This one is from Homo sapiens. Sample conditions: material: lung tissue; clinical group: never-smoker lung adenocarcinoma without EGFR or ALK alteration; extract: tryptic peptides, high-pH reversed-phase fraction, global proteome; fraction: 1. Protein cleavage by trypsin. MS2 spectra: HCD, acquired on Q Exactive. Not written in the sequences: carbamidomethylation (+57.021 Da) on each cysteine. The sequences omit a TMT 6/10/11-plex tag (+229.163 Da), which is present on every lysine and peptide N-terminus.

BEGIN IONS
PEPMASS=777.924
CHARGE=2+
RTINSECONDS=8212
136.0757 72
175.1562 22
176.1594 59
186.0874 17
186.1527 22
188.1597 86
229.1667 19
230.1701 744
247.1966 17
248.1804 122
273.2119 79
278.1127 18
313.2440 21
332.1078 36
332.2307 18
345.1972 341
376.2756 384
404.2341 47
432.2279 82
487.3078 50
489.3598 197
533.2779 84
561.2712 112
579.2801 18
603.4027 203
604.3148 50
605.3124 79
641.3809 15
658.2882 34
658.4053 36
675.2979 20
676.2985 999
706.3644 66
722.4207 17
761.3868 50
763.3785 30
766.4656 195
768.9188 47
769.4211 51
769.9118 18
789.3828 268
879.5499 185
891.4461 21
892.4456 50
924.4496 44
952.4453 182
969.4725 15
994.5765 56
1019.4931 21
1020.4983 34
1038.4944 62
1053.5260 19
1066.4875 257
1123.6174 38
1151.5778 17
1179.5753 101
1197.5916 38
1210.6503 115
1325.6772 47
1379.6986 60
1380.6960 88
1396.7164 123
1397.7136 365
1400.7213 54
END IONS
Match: DSEDIYNLK
Confidence in the match: 0.99
Lower-ranked matches: n/a
Molecular formula: C63[13C]8H113N13[15N]2O23 | Bond coverage: 8 of 8 | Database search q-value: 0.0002 | Protein: Carboxymethylenebutenolidase homolog (CMBL, Q96DG6) | Organism: Homo sapiens | Measured neutral mass: 1553.833 Da
Fragment annotation: imm Y (136.0757), tag ion (230.1701), internal-YN (278.1127), internal-SED (332.1078), b1 (345.1972), y1 (376.2756), a2 (404.2341), b2 (432.2279), y2 (489.3598), a3 (533.2779), b3 (561.2712), y3 (603.4027), b4-H2O (658.2882), b4 (676.2985), a5 (761.3868), y4 (766.4656), prec-H2O^2 (768.9188), prec-H2O^2+i (769.4211), b5 (789.3828), y5 (879.5499), a6 (924.4496), b6 (952.4453), y6 (994.5765), a7 (1038.4944), b7 (1066.4875), y7 (1123.6174), a8 (1151.5778), b8 (1179.5753), y8 (1210.6503)